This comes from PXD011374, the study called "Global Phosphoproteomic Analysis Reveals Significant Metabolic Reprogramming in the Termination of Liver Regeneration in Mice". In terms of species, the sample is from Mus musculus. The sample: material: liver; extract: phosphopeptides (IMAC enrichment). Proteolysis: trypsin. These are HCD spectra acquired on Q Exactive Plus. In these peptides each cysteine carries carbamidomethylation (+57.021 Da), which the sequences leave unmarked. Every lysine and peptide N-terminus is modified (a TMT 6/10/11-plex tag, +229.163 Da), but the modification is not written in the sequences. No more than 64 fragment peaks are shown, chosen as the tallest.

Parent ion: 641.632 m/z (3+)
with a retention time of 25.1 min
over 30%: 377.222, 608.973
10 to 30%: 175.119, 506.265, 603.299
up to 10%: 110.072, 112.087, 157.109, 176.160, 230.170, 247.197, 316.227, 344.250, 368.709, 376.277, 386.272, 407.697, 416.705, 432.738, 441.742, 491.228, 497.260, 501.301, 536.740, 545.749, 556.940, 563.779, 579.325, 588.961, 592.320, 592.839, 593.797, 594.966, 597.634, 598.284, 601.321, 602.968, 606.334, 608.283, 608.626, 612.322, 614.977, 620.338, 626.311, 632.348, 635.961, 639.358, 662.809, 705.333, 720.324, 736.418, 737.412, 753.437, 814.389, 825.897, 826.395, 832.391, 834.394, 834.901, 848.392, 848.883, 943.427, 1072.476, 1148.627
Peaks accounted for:
m/z 175.12: y_1 +R
m/z 753.44: y_6
m/z 377.22: y_6^2
m/z 441.74: y_7^2 +E
m/z 506.27: y_8^2 +E
m/z 563.78: y_9^2 +D
m/z 386.27: b_1 +R
m/z 501.30: b_2 +D
m/z 157.11: y_1-H2O
m/z 639.36: y_5-NH3
m/z 368.71: y_6-NH3^2
m/z 432.74: y_7-H2O^2
m/z 497.26: y_8-H2O^2
m/z 598.28: y_10-H3PO4^2
m/z 662.81: y_11-H3PO4^2
m/z 720.32: y_12-H3PO4^2
m/z 814.39: b_5-H3PO4
m/z 407.70: b_5-H3PO4^2
m/z 943.43: b_6-H3PO4
m/z 1072.48: b_7-H3PO4
m/z 536.74: b_7-H3PO4^2
m/z 825.90: b_12-H3PO4^2
m/z 608.97: precursor-H3PO4^3
m/z 635.96: precursor-NH3^3
m/z 579.33: int PPRVE
m/z 112.09: imm. R-NH3
m/z 230.17: intact tag
m/z 826.40: b_12-H3PO4^2 13C
Likeliest peptide: RDES[Phospho]DEEPPRVER - 0.99
Modified residues: phosphorylation on S4
Elemental formula: C72[13C]4H125N23[15N]O32P
Theoretical neutral mass: 1921.8734 Da
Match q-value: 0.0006
Order not fixed by the main ion series: E3-S4, P8-E12